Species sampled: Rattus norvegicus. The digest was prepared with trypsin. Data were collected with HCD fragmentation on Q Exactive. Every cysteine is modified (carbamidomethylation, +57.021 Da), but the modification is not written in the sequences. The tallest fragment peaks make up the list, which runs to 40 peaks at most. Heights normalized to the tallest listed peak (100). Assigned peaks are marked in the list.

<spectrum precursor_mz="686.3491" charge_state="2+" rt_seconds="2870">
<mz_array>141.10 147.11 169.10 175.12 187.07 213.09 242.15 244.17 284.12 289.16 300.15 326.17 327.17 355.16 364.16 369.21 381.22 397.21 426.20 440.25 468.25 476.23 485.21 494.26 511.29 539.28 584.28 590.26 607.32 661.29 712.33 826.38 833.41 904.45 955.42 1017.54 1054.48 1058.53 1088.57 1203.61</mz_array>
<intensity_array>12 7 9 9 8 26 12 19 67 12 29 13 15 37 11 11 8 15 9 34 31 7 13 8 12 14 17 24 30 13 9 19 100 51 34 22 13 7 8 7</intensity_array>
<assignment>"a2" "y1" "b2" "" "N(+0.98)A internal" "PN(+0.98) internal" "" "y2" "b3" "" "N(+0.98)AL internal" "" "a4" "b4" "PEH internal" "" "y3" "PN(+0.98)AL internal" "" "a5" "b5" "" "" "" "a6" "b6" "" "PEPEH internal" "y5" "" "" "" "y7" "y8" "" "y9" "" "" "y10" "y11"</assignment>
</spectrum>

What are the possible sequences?
APN(+0.98)ALAPEPEHPK
Match confidence: 0.99
Next best: nothing close

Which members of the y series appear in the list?
y1, y2, y3, y5, y7, y8, y9, y10 and y11.

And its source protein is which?
Adenylate kinase 2, mitochondrial (Ak2, A6ISG8), residues 2 to 14.

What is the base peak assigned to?
m/z 833.41, ion y7, the last 7 residues (PEPEHPK), charge 1+.